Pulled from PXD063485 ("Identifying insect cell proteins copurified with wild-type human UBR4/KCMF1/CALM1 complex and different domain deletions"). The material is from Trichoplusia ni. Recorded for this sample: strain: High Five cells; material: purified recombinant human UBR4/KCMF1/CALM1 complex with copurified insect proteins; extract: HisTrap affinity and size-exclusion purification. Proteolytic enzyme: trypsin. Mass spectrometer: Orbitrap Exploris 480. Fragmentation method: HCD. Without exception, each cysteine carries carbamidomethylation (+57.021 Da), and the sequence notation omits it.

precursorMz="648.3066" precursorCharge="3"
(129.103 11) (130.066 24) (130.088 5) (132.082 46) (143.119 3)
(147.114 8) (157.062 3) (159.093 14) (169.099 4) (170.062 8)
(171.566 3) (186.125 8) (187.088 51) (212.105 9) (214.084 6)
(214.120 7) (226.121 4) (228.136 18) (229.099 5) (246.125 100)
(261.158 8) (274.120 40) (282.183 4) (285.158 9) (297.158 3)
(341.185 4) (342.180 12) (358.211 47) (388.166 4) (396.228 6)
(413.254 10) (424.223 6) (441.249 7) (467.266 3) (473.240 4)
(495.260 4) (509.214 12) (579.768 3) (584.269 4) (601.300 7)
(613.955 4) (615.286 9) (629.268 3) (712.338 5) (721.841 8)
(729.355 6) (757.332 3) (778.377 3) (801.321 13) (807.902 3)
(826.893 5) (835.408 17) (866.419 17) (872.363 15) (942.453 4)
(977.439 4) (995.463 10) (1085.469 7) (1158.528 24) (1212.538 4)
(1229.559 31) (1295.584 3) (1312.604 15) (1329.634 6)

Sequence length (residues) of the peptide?
17 amino acid residues.

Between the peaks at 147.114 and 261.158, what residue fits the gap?
Measured gap 114.044 versus residue mass 114.043: a match to asparagine (N).

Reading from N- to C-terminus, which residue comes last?
K, that is, lysine.

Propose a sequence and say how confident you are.
* SWGGLNVAYEHQQDPNK, 0.99

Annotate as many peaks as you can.
147.114	y1
261.158	y2
358.211	y3
473.240	y4
601.300	y5
729.355	y6
866.419	y7
995.463	y8
1158.528	y9
579.768	y9(2+)
1229.559	y10
721.841	y12(2+)
778.377	y13(2+)
835.408	y15(2+)
274.120	b2
388.166	b4
615.286	b6
129.103	y1-H2O
130.088	y1-NH3
341.185	y3-NH3
584.269	y5-NH3
712.338	y6-NH3
1212.538	y10-NH3
826.893	y15-NH3(2+)
246.125	a2
186.125	internal NV-CO
212.105	internal PN
214.120	internal NV
228.136	internal LN
285.158	internal GLN
342.180	internal GGLN
509.214	internal HQQD
159.093	Imm-W

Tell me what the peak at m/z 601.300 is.
The ion observed at m/z 601.300 is y5. It represents the last 5 residues (QDPNK), charge 1+.

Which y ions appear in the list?
y1, y2, y3, y4, y5, y6, y7, y8, y9, y10, y12, y13 and y15.

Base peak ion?
The peak at m/z 246.125 comes from a2, that is, the first 2 residues (SW), charge 1+, minus CO.